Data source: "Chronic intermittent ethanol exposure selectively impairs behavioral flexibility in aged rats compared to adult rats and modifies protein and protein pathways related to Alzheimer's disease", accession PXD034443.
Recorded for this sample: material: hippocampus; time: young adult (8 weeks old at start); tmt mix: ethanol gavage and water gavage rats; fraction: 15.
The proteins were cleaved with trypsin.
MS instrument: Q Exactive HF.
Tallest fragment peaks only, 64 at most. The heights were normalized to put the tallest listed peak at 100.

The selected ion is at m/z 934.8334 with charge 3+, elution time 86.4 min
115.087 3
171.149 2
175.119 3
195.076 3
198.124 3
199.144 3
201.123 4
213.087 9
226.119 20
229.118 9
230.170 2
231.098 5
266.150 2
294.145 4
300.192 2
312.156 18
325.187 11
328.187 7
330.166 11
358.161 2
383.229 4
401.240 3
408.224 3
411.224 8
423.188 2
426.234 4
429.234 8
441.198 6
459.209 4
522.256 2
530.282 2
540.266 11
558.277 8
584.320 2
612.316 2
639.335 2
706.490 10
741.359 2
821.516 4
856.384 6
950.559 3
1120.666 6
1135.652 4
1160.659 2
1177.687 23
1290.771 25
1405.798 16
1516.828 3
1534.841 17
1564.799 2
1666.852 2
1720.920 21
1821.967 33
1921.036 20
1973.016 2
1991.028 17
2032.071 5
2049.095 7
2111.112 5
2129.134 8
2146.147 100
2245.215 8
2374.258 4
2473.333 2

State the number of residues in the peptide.
22 residues.

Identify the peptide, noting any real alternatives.
ETVVEVPQVTWEDIGGLEDVK(+304.21)R 0.99

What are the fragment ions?
y1+ +R at 175.119 | y3+ +VK(+304.21) at 706.490 | y4+ +D at 821.516 | y5+ +E at 950.559 | y7+ +GL at 1120.666 | y8+ +G at 1177.687 | y9+ +I at 1290.771 | y10+ +D at 1405.798 | y11+ +E at 1534.841 | y12+ +W at 1720.920 | y13+ +T at 1821.967 | y14+ +V at 1921.036 | y15+ +Q at 2049.095 | y16+ +P at 2146.147 | y17+ +V at 2245.215 | y18+ +E at 2374.258 | y19+ +V at 2473.333 | b2+ +ET at 231.098 | b3+ +V at 330.166 | b4+ +V at 429.234 | b5+ +E at 558.277 | y8-NH3+ at 1160.659 | y11-H2O+ at 1516.828 | y15-NH3+ at 2032.071 | y16-NH3+ at 2129.134 | b2-H2O+ at 213.087 | b3-H2O+ at 312.156 | b4-H2O+ at 411.224 | b5-H2O+ at 540.266 | b6-H2O+ at 639.335 | a4+ at 401.240 | a5+ at 530.282 | internal VV-CO at 171.149 | internal PQ-CO at 198.124 | internal VV at 199.144 | internal TV at 201.123 | internal PQ at 226.119 | internal VE at 229.118 | internal TVV at 300.192 | internal VPQ at 325.187 | internal VVE at 328.187 | internal EDI at 358.161 | internal PQVT at 426.234 | internal PQVTW at 612.316 | internal PQVTWE at 741.359

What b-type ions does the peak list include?
b2, b3, b4 and b5.

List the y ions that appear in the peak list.
y1, y3, y4, y5, y7, y8, y9, y10, y11, y12, y13, y14, y15, y16, y17, y18 and y19.

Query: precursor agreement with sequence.
Calculated m/z 934.8330 implies an error of +0.4 ppm.

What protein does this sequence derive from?
Transitional endoplasmic reticulum ATPase (Vcp, P46462), residues 466 to 487.